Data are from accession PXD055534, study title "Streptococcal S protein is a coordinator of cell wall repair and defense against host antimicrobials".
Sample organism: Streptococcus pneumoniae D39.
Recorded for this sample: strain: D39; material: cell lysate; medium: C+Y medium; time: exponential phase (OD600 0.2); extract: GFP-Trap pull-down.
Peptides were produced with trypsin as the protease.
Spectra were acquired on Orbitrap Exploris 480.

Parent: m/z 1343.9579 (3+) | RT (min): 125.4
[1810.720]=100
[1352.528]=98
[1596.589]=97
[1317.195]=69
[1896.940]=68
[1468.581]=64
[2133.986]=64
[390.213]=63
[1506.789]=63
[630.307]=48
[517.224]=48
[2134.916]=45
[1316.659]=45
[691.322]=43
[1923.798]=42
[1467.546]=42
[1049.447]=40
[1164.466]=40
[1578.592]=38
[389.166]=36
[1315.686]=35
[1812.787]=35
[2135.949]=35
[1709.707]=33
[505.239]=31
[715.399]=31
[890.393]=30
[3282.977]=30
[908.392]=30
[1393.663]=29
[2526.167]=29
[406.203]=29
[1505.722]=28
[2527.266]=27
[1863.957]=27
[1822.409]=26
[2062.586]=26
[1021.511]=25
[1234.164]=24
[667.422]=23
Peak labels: 390.213 y3 +GWK, 505.239 y4 +D, 691.322 y5 +W, 1049.447 y8 +END, 1164.466 y9 +D, 1352.528 y11 +GM, 1467.546 y12 +D, 1596.589 y13 +E, 1810.720 y15 +TI, 1923.798 y16 +I, 389.166 b4, 517.224 b5 +Q, 630.307 b6 +I, 908.392 b8 +DY, 1896.940 b16, 1578.592 y13-H2O, 890.393 b8-H2O
Best candidate: TSAEQIDYLEELVNKYPIITIEDGMDENDWDGWK
Confidence: 0.90
Modifications: none | Chemical formula: C179H265N41O63S | Precursor error: +0.1 ppm | Intensity explained: 51% | Bond coverage: 15 of 33 | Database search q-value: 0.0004 | Protein: Enolase (eno, Q04KG2) | Location: 270-303 | Protein's organism: Streptococcus pneumoniae | Measured neutral mass: 4028.852 Da